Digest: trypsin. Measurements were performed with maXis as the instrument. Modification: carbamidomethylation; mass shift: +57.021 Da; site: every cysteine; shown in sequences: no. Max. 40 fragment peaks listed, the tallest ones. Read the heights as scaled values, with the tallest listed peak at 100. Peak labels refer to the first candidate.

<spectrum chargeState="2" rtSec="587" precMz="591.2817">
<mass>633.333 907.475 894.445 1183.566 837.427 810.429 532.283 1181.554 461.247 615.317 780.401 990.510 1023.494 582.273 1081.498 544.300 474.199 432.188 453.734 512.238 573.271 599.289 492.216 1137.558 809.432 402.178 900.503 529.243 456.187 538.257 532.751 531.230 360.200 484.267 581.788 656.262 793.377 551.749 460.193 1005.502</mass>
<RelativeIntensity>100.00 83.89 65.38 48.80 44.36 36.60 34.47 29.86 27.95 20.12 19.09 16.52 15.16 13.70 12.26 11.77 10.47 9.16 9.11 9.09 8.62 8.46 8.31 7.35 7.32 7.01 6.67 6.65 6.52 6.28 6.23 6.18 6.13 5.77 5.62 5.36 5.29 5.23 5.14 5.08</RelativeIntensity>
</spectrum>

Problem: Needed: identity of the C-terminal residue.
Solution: Arginine (R)

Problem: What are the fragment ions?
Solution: y3 (360.200), y4 (461.247), y5 (532.283), y6 (633.333), y7 (780.401), y8 (837.427), y9 (894.445), y10 (1023.494), y6-H2O (615.317), precursor-H2O++ (582.273), precursor (1181.554)

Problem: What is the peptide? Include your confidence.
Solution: ASEGGFTATGQR
Assignment confidence: 99%
Could also be: none close

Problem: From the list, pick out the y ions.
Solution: y3, y4, y5, y6, y7, y8, y9 and y10.